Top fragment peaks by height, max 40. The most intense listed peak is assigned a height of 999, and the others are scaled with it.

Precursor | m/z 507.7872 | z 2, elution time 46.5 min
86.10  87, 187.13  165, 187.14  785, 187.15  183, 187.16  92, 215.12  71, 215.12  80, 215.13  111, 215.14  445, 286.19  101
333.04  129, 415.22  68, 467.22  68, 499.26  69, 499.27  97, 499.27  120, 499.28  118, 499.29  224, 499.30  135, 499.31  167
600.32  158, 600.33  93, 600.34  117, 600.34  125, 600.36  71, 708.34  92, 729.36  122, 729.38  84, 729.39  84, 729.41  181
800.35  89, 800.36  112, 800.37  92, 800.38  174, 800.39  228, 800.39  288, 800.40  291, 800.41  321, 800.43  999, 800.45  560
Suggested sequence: TIAETPVAGR
Confidence in the match: probable
Calculated monoisotopic mass: 1013.5506 Da
Precursor mass error: +9.1 ppm
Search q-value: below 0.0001
Protein's organism: Limosilactobacillus reuteri
Measured neutral mass: 1013.560 Da
Order not fixed by the main ion series: T1-I2, P6-R10
Peak identities: 499.30 = y5, 600.34 = y6 +T, 729.39 = y7 +E, 800.43 = y8 +A, 215.14 = b2 +TI, 286.19 = b3 +A, 415.22 = b4 +E, 215.12 = y2-17, 187.14 = a2, 499.27 = p-17(2+), 86.10 = immonium L/I

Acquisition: Experimental condition: organism: Lactobacillus reuteri; strain: ATCC 23272; material: cell pellet; time: 60 h growth; medium: MRS broth, anaerobic. Protein digestion was performed with trypsin. The data come from TripleTOF 5600.